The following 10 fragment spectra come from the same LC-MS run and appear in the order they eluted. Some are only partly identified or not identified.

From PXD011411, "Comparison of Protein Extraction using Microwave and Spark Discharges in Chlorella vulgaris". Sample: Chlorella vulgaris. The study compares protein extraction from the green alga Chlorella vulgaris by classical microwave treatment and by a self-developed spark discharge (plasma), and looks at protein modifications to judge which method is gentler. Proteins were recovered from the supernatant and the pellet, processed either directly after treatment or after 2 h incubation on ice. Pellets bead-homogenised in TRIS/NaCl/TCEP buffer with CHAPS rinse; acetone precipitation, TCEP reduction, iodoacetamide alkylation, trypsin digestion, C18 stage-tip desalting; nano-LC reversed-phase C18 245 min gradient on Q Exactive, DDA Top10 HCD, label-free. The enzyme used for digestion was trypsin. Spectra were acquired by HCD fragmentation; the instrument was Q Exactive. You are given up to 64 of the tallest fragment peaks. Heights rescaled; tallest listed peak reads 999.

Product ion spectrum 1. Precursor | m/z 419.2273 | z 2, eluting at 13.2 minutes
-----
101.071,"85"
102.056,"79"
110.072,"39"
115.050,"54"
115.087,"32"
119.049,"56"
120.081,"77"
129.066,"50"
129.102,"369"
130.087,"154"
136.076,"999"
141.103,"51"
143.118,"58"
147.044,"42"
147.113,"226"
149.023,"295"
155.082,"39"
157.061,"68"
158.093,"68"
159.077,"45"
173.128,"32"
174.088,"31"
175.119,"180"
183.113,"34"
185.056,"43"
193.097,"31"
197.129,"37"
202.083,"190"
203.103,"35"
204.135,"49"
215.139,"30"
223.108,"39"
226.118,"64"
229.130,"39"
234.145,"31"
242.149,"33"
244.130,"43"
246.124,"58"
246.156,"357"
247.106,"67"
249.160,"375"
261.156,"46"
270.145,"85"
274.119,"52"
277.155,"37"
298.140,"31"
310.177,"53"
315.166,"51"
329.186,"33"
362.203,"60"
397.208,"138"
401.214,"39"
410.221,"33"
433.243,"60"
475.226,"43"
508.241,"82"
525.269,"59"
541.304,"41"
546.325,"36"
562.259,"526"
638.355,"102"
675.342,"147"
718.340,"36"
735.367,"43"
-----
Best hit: QYLATNK (confidence 0.90)
Assignments:
-----
101.071,"85" (a1)
102.056,"79" (none)
110.072,"39" (none)
115.050,"54" (none)
115.087,"32" (none)
119.049,"56" (none)
120.081,"77" (none)
129.066,"50" (none)
129.102,"369" (y1-H2O)
130.087,"154" (y1-NH3)
136.076,"999" (imm Y)
141.103,"51" (none)
143.118,"58" (none)
147.044,"42" (none)
147.113,"226" (y1)
149.023,"295" (none)
155.082,"39" (none)
157.061,"68" (none)
158.093,"68" (none)
159.077,"45" (none)
173.128,"32" (none)
174.088,"31" (none)
175.119,"180" (none)
183.113,"34" (none)
185.056,"43" (none)
193.097,"31" (none)
197.129,"37" (none)
202.083,"190" (none)
203.103,"35" (none)
204.135,"49" (none)
215.139,"30" (none)
223.108,"39" (none)
226.118,"64" (none)
229.130,"39" (none)
234.145,"31" (none)
242.149,"33" (none)
244.130,"43" (y2-NH3)
246.124,"58" (none)
246.156,"357" (none)
247.106,"67" (none)
249.160,"375" (none)
261.156,"46" (y2)
270.145,"85" (none)
274.119,"52" (b2-H2O)
277.155,"37" (none)
298.140,"31" (none)
310.177,"53" (none)
315.166,"51" (none)
329.186,"33" (none)
362.203,"60" (y3)
397.208,"138" (none)
401.214,"39" (none)
410.221,"33" (prec-H2O++)
433.243,"60" (y4)
475.226,"43" (none)
508.241,"82" (none)
525.269,"59" (none)
541.304,"41" (none)
546.325,"36" (y5)
562.259,"526" (none)
638.355,"102" (none)
675.342,"147" (none)
718.340,"36" (none)
735.367,"43" (none)
-----
Apparently also in the isolation window: SNLQSYK [z=2] - b2 202.083, y2 310.177, b3 315.166, y3 397.208, y4 525.269, y5 638.355

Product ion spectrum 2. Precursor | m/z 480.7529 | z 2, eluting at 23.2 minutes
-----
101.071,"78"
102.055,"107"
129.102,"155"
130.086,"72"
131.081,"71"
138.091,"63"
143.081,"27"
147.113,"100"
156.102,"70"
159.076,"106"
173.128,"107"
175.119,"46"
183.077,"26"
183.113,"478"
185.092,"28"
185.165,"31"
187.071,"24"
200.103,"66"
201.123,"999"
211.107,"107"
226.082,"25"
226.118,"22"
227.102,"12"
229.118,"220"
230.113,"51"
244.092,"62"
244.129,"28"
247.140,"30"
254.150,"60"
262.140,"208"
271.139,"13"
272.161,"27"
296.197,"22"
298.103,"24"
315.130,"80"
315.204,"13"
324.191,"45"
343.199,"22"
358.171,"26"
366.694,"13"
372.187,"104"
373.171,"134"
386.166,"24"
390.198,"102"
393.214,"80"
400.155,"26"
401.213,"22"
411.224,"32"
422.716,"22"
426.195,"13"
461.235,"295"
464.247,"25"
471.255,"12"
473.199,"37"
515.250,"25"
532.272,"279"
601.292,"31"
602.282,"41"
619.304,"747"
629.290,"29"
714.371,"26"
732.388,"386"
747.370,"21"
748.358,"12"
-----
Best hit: EVLSAAQDK (confidence 0.99)
Assignments:
-----
101.071,"78" (imm Q)
102.055,"107" (a1)
129.102,"155" (y1-H2O)
130.086,"72" (y1-NH3)
131.081,"71" (int SA-CO)
138.091,"63" (none)
143.081,"27" (int AA)
147.113,"100" (y1)
156.102,"70" (none)
159.076,"106" (int SA)
173.128,"107" (none)
175.119,"46" (none)
183.077,"26" (none)
183.113,"478" (none)
185.092,"28" (none)
185.165,"31" (none)
187.071,"24" (none)
200.103,"66" (int AQ)
201.123,"999" (a2)
211.107,"107" (b2-H2O)
226.082,"25" (none)
226.118,"22" (none)
227.102,"12" (none)
229.118,"220" (b2)
230.113,"51" (int SAA)
244.092,"62" (int QD)
244.129,"28" (y2-H2O)
247.140,"30" (none)
254.150,"60" (int LSA-H2O)
262.140,"208" (y2)
271.139,"13" (int AAQ)
272.161,"27" (int LSA)
296.197,"22" (none)
298.103,"24" (none)
315.130,"80" (int AQD)
315.204,"13" (none)
324.191,"45" (b3-H2O)
343.199,"22" (int LSAA)
358.171,"26" (int SAAQ)
366.694,"13" (y7++)
372.187,"104" (y3-H2O)
373.171,"134" (y3-NH3)
386.166,"24" (int AAQD)
390.198,"102" (y3)
393.214,"80" (none)
400.155,"26" (none)
401.213,"22" (none)
411.224,"32" (b4-H2O)
422.716,"22" (none)
426.195,"13" (none)
461.235,"295" (y4)
464.247,"25" (none)
471.255,"12" (none)
473.199,"37" (none)
515.250,"25" (y5-NH3)
532.272,"279" (y5)
601.292,"31" (y6-H2O)
602.282,"41" (y6-NH3)
619.304,"747" (y6)
629.290,"29" (none)
714.371,"26" (y7-H2O)
732.388,"386" (y7)
747.370,"21" (none)
748.358,"12" (none)
-----

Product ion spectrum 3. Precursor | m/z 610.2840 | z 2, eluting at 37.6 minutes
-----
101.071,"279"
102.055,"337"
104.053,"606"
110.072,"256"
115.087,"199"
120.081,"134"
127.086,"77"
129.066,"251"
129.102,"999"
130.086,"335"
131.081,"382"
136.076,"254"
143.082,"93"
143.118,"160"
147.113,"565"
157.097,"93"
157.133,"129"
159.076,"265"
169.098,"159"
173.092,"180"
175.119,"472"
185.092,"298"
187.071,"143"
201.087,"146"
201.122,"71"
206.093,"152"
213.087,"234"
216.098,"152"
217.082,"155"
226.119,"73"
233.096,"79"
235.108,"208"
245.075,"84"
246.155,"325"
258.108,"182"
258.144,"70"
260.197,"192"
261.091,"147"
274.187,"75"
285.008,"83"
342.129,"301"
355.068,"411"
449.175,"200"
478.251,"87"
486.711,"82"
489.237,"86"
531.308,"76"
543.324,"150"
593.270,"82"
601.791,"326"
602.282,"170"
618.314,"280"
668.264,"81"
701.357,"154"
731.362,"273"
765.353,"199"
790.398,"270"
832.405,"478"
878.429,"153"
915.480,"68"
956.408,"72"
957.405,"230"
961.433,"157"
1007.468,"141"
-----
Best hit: DPELM(ox)SQEVR (confidence 0.85)
Assignments:
-----
101.071,"279" (imm Q)
102.055,"337" (imm E)
104.053,"606" (imm M)
110.072,"256" (none)
115.087,"199" (none)
120.081,"134" (none)
127.086,"77" (none)
129.066,"251" (none)
129.102,"999" (none)
130.086,"335" (none)
131.081,"382" (none)
136.076,"254" (none)
143.082,"93" (none)
143.118,"160" (none)
147.113,"565" (none)
157.097,"93" (none)
157.133,"129" (none)
159.076,"265" (none)
169.098,"159" (none)
173.092,"180" (none)
175.119,"472" (y1)
185.092,"298" (a2)
187.071,"143" (none)
201.087,"146" (none)
201.122,"71" (none)
206.093,"152" (none)
213.087,"234" (b2)
216.098,"152" (none)
217.082,"155" (none)
226.119,"73" (none)
233.096,"79" (none)
235.108,"208" (none)
245.075,"84" (none)
246.155,"325" (none)
258.108,"182" (none)
258.144,"70" (none)
260.197,"192" (none)
261.091,"147" (none)
274.187,"75" (y2)
285.008,"83" (none)
342.129,"301" (b3)
355.068,"411" (none)
449.175,"200" (none)
478.251,"87" (none)
486.711,"82" (none)
489.237,"86" (none)
531.308,"76" (none)
543.324,"150" (none)
593.270,"82" (none)
601.791,"326" (none)
602.282,"170" (none)
618.314,"280" (y5)
668.264,"81" (none)
701.357,"154" (y6-CH4SO)
731.362,"273" (none)
765.353,"199" (y6)
790.398,"270" (none)
832.405,"478" (none)
878.429,"153" (y7)
915.480,"68" (none)
956.408,"72" (none)
957.405,"230" (none)
961.433,"157" (none)
1007.468,"141" (y8)
-----

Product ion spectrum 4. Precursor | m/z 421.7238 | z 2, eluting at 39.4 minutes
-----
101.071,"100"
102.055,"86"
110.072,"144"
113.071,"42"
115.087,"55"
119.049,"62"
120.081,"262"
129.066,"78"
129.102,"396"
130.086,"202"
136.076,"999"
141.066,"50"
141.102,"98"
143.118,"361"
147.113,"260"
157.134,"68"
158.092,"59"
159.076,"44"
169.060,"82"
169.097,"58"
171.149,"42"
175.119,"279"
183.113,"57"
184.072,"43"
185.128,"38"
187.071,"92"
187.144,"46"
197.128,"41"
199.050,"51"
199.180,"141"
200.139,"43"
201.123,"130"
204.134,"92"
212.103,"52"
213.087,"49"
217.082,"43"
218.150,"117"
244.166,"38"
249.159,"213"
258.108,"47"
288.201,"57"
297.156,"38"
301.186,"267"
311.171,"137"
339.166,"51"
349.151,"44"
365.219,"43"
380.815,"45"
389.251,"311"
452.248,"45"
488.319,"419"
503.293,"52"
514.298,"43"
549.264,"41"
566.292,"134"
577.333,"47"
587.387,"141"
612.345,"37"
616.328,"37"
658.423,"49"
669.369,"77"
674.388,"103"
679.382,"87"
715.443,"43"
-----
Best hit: YLNSFAK (confidence 0.95)
Assignments:
-----
101.071,"100" (none)
102.055,"86" (none)
110.072,"144" (none)
113.071,"42" (none)
115.087,"55" (none)
119.049,"62" (none)
120.081,"262" (imm F)
129.066,"78" (none)
129.102,"396" (y1-H2O)
130.086,"202" (y1-NH3)
136.076,"999" (imm Y)
141.066,"50" (none)
141.102,"98" (none)
143.118,"361" (none)
147.113,"260" (y1)
157.134,"68" (none)
158.092,"59" (none)
159.076,"44" (none)
169.060,"82" (none)
169.097,"58" (none)
171.149,"42" (none)
175.119,"279" (none)
183.113,"57" (none)
184.072,"43" (none)
185.128,"38" (none)
187.071,"92" (none)
187.144,"46" (none)
197.128,"41" (none)
199.050,"51" (none)
199.180,"141" (none)
200.139,"43" (y2-H2O)
201.123,"130" (y2-NH3)
204.134,"92" (none)
212.103,"52" (none)
213.087,"49" (none)
217.082,"43" (none)
218.150,"117" (y2)
244.166,"38" (none)
249.159,"213" (a2)
258.108,"47" (none)
288.201,"57" (none)
297.156,"38" (none)
301.186,"267" (none)
311.171,"137" (none)
339.166,"51" (none)
349.151,"44" (int NSF)
365.219,"43" (y3)
380.815,"45" (none)
389.251,"311" (none)
452.248,"45" (y4)
488.319,"419" (none)
503.293,"52" (none)
514.298,"43" (none)
549.264,"41" (y5-NH3)
566.292,"134" (y5)
577.333,"47" (none)
587.387,"141" (none)
612.345,"37" (none)
616.328,"37" (none)
658.423,"49" (none)
669.369,"77" (none)
674.388,"103" (none)
679.382,"87" (y6)
715.443,"43" (none)
-----

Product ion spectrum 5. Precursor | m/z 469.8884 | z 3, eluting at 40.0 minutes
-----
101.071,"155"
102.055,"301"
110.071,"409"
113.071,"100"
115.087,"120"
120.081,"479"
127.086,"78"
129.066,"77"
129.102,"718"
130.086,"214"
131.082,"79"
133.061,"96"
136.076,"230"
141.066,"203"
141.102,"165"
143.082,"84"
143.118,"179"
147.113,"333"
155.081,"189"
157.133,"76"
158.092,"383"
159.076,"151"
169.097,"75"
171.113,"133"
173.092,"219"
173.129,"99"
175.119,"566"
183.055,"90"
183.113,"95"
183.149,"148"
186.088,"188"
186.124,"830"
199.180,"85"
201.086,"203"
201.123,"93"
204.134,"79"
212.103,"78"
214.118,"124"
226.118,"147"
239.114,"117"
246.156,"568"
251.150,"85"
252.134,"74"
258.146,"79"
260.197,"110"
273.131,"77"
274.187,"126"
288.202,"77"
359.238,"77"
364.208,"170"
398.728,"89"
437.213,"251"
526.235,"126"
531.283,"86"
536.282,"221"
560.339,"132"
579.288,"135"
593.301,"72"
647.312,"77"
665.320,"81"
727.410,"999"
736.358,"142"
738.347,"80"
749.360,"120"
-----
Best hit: TGVAADSSGQPFDR (confidence 0.20); alternatively NAAVTHSM(ox)AFDAR picked at isotope +1 (confidence 0.20)
More than one sequence is compatible with the scan.
Assignments under the best match:
-----
101.071,"155" (imm Q)
102.055,"301" (none)
110.071,"409" (none)
113.071,"100" (none)
115.087,"120" (none)
120.081,"479" (imm F)
127.086,"78" (none)
129.066,"77" (none)
129.102,"718" (none)
130.086,"214" (none)
131.082,"79" (a2)
133.061,"96" (none)
136.076,"230" (none)
141.066,"203" (b2-H2O)
141.102,"165" (none)
143.082,"84" (none)
143.118,"179" (none)
147.113,"333" (none)
155.081,"189" (none)
157.133,"76" (none)
158.092,"383" (y1-NH3)
159.076,"151" (b2)
169.097,"75" (none)
171.113,"133" (none)
173.092,"219" (none)
173.129,"99" (none)
175.119,"566" (y1)
183.055,"90" (none)
183.113,"95" (none)
183.149,"148" (none)
186.088,"188" (none)
186.124,"830" (none)
199.180,"85" (none)
201.086,"203" (none)
201.123,"93" (none)
204.134,"79" (none)
212.103,"78" (none)
214.118,"124" (none)
226.118,"147" (none)
239.114,"117" (none)
246.156,"568" (none)
251.150,"85" (none)
252.134,"74" (none)
258.146,"79" (b3)
260.197,"110" (none)
273.131,"77" (none)
274.187,"126" (none)
288.202,"77" (none)
359.238,"77" (none)
364.208,"170" (none)
398.728,"89" (none)
437.213,"251" (y3)
526.235,"126" (none)
531.283,"86" (none)
536.282,"221" (none)
560.339,"132" (none)
579.288,"135" (none)
593.301,"72" (none)
647.312,"77" (none)
665.320,"81" (none)
727.410,"999" (none)
736.358,"142" (none)
738.347,"80" (none)
749.360,"120" (none)
-----

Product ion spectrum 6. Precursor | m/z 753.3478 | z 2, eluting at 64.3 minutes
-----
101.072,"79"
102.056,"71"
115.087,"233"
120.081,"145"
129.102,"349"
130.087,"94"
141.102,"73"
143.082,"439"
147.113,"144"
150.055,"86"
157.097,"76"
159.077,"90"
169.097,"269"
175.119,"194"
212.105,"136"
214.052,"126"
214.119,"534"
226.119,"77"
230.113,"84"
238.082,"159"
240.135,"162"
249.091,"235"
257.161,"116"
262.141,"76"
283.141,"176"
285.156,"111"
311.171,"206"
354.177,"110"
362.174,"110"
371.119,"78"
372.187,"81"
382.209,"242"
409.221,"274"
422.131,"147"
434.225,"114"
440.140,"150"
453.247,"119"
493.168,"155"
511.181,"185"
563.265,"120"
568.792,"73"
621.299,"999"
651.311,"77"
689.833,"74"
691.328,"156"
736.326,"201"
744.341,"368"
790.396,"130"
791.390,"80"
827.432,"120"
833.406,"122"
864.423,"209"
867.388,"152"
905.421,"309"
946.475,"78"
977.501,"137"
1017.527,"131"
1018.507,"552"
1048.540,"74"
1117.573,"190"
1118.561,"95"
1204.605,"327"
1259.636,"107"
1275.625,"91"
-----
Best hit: not identified

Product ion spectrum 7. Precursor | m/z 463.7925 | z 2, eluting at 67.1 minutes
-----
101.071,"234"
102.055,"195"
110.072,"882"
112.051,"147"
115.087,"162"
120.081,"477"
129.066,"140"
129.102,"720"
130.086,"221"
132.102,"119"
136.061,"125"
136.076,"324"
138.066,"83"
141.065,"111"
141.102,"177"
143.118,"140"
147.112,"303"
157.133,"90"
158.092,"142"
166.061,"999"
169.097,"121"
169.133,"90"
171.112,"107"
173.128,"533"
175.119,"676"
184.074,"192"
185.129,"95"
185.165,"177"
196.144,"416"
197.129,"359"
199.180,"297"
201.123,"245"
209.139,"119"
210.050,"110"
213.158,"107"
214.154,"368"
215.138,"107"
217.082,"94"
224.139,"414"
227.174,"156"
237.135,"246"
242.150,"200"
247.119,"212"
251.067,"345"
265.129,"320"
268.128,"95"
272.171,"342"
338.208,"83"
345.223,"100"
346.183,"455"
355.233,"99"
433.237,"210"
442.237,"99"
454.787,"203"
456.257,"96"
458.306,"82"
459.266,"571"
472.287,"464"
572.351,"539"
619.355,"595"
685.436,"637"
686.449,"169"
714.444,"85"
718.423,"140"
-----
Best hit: QLIILGNR (confidence 0.85)
Assignments:
-----
101.071,"234" (a1)
102.055,"195" (none)
110.072,"882" (none)
112.051,"147" (none)
115.087,"162" (none)
120.081,"477" (none)
129.066,"140" (none)
129.102,"720" (none)
130.086,"221" (none)
132.102,"119" (none)
136.061,"125" (none)
136.076,"324" (none)
138.066,"83" (none)
141.065,"111" (none)
141.102,"177" (none)
143.118,"140" (none)
147.112,"303" (none)
157.133,"90" (none)
158.092,"142" (y1-NH3)
166.061,"999" (none)
169.097,"121" (none)
169.133,"90" (none)
171.112,"107" (none)
173.128,"533" (none)
175.119,"676" (y1)
184.074,"192" (none)
185.129,"95" (none)
185.165,"177" (none)
196.144,"416" (none)
197.129,"359" (none)
199.180,"297" (none)
201.123,"245" (none)
209.139,"119" (none)
210.050,"110" (none)
213.158,"107" (none)
214.154,"368" (a2)
215.138,"107" (none)
217.082,"94" (none)
224.139,"414" (b2-H2O)
227.174,"156" (none)
237.135,"246" (none)
242.150,"200" (b2)
247.119,"212" (none)
251.067,"345" (none)
265.129,"320" (none)
268.128,"95" (none)
272.171,"342" (none)
338.208,"83" (b3-NH3)
345.223,"100" (none)
346.183,"455" (y3)
355.233,"99" (b3)
433.237,"210" (none)
442.237,"99" (y4-NH3)
454.787,"203" (prec-H2O++)
456.257,"96" (none)
458.306,"82" (none)
459.266,"571" (y4)
472.287,"464" (none)
572.351,"539" (y5)
619.355,"595" (none)
685.436,"637" (y6)
686.449,"169" (none)
714.444,"85" (none)
718.423,"140" (none)
-----

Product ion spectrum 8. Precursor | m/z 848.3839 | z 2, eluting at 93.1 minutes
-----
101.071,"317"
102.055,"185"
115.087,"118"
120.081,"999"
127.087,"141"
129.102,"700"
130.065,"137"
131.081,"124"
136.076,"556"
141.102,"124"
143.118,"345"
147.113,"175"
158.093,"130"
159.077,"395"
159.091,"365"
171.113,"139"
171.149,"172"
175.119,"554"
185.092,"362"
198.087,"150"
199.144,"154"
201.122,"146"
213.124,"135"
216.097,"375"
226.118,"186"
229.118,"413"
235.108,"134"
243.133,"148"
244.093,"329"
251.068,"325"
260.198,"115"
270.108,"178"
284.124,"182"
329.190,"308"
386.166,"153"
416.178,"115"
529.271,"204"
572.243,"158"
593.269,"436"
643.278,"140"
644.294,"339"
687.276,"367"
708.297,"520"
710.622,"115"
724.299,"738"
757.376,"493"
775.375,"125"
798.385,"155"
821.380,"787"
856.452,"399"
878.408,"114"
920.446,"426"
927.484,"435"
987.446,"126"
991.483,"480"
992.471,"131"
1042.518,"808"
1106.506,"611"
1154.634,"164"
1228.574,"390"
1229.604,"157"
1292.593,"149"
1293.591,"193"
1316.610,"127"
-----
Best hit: TGGTSWDAVIDAEM(ox)AR (confidence 0.99)
Assignments:
-----
101.071,"317" (none)
102.055,"185" (imm E)
115.087,"118" (none)
120.081,"999" (none)
127.087,"141" (none)
129.102,"700" (none)
130.065,"137" (none)
131.081,"124" (a2)
136.076,"556" (none)
141.102,"124" (none)
143.118,"345" (none)
147.113,"175" (none)
158.093,"130" (y1-NH3)
159.077,"395" (b2)
159.091,"365" (imm W)
171.113,"139" (none)
171.149,"172" (none)
175.119,"554" (y1)
185.092,"362" (none)
198.087,"150" (b3-H2O)
199.144,"154" (none)
201.122,"146" (none)
213.124,"135" (none)
216.097,"375" (b3)
226.118,"186" (none)
229.118,"413" (none)
235.108,"134" (none)
243.133,"148" (none)
244.093,"329" (none)
251.068,"325" (none)
260.198,"115" (none)
270.108,"178" (none)
284.124,"182" (none)
329.190,"308" (y3-CH4SO)
386.166,"153" (b5-H2O)
416.178,"115" (none)
529.271,"204" (y5-CH4SO)
572.243,"158" (b6-H2O)
593.269,"436" (y5)
643.278,"140" (none)
644.294,"339" (y6-CH4SO)
687.276,"367" (b7-H2O)
708.297,"520" (y6)
710.622,"115" (none)
724.299,"738" (none)
757.376,"493" (y7-CH4SO)
775.375,"125" (none)
798.385,"155" (none)
821.380,"787" (y7)
856.452,"399" (y8-CH4SO)
878.408,"114" (none)
920.446,"426" (y8)
927.484,"435" (y9-CH4SO)
987.446,"126" (none)
991.483,"480" (y9)
992.471,"131" (none)
1042.518,"808" (y10-CH4SO)
1106.506,"611" (y10)
1154.634,"164" (none)
1228.574,"390" (none)
1229.604,"157" (none)
1292.593,"149" (y11)
1293.591,"193" (y11 isotope)
1316.610,"127" (none)
-----

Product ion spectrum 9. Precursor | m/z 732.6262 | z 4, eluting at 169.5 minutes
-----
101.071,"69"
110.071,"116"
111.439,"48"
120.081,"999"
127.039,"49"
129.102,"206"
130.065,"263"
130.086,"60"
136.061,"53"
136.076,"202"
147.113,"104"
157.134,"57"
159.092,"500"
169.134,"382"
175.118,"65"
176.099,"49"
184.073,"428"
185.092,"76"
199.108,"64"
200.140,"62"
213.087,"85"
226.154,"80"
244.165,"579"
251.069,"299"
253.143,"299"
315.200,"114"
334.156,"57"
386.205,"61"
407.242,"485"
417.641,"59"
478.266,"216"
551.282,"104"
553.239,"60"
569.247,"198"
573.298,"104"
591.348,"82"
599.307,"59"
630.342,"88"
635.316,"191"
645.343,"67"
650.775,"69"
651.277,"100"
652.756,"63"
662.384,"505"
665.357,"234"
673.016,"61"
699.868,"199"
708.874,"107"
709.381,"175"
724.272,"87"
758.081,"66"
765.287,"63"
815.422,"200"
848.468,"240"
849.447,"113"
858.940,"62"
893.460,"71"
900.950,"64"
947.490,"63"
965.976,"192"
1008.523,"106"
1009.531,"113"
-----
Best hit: unknown

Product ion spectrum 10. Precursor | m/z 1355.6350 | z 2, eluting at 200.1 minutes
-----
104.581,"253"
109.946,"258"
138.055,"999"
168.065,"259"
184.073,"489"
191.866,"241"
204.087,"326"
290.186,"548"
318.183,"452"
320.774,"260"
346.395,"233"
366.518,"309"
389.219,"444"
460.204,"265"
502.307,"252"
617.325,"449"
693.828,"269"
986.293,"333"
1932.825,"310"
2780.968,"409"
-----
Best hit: not identified